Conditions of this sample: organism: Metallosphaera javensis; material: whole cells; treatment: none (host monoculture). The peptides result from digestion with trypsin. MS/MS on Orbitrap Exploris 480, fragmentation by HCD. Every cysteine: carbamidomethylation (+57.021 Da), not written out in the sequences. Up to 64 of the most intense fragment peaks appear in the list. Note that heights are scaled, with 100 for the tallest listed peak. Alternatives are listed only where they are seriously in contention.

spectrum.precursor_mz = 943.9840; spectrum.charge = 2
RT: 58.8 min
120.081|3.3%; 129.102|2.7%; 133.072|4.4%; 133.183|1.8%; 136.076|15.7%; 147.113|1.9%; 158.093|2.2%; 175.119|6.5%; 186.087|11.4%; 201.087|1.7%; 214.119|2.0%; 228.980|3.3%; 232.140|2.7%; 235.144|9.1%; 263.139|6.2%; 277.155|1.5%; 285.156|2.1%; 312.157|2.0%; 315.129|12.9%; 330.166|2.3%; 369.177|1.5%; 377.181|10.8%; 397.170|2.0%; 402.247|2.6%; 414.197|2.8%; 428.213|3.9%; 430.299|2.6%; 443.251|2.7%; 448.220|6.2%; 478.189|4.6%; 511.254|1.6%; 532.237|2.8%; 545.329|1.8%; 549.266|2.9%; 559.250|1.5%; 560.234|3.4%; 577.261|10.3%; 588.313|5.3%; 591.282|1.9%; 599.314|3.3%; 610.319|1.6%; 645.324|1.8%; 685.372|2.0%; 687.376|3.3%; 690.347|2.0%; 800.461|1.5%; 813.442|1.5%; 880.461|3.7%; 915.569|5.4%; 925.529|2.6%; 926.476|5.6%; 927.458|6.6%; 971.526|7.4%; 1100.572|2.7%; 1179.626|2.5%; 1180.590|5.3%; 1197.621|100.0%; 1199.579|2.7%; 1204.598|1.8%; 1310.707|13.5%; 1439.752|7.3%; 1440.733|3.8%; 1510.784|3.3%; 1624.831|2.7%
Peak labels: nothing assigned
Rank 1: none found
Precursor neutral mass: 1885.953 Da